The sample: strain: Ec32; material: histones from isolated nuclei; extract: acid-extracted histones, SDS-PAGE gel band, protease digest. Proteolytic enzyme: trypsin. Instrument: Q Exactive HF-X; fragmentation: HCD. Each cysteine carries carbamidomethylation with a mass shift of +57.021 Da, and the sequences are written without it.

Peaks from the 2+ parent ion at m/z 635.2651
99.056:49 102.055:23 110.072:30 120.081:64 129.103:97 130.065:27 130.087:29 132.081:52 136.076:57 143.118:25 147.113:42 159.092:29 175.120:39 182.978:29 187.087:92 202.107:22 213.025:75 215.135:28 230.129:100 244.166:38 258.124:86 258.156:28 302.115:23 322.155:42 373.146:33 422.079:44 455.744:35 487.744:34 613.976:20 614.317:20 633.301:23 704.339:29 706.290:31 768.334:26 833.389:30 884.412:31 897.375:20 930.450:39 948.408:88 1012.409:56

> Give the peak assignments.
175.120 y1, 322.155 y2, 768.334 y6, 897.375 y7, 1012.409 y8, 258.124 b2, 373.146 b3, 258.156 y2-64, 633.301 y5-64, 704.339 y6-64, 948.408 y8-64, 230.129 a2, 102.055 E immonium, 159.092 W immonium

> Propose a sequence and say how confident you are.
AWDEAM(ox)LDM(ox)R
Confidence: 0.99